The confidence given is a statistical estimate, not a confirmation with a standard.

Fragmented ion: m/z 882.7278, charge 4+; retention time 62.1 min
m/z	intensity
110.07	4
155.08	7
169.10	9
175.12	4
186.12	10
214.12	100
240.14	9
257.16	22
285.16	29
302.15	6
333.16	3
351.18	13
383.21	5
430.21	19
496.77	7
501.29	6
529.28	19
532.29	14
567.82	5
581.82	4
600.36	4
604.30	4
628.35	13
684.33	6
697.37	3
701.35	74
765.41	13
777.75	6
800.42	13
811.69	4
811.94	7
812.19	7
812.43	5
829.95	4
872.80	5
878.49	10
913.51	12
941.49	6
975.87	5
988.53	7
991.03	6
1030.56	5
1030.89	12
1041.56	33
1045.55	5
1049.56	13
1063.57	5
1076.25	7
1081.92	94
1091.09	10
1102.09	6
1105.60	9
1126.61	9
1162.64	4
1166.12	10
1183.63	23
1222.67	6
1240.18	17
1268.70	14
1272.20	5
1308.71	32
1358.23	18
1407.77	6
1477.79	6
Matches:
- GGVAPGFQVVHLNAVTVDNRLDNLQLVPWGWR 99%
PTMs: none
Elemental formula: C161H247N47O43
Bonds covered: 18 of 31
Source protein: Zinc finger MYND domain-containing protein 19 (ZMYND19, Q96E35)
Position in protein: 78-109
Organism: Homo sapiens
Neutral mass: 3526.882 Da
Fragment ions:
* 110.07 = Imm-H
* 155.08 = int(PG)
* 169.10 = int(AP)
* 175.12 = y1
* 186.12 = a3
* 214.12 = b3
* 257.16 = a4
* 285.16 = b4
* 302.15 = int(PGF)
* 333.16 = int(GFQ)
* 351.18 = y5^2
* 383.21 = int(VPW)
* 430.21 = int(PGFQ)
* 529.28 = int(PGFQV)
* 581.82 = b12^2
* 604.30 = y4
* 628.35 = int(PGFQVV)
* 684.33 = y5-NH3
* 701.35 = y5
* 800.42 = y6
* 872.80 = y22^3
* 913.51 = y7
* 941.49 = y15^2
* 991.03 = y16^2
* 1030.56 = y26^3
* 1030.89 = y26^3+i
* 1049.56 = b11
* 1081.92 = y28^3
* 1091.09 = y18^2
* 1105.60 = y29^3
* 1126.61 = y19^2
* 1162.64 = b12
* 1183.63 = y20^2
* 1240.18 = y21^2
* 1268.70 = y10
* 1308.71 = y22^2
* 1358.23 = y23^2
* 1407.77 = y24^2

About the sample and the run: Sample species: Homo sapiens. The proteins were cleaved with trypsin. The peptide ions were fragmented by HCD.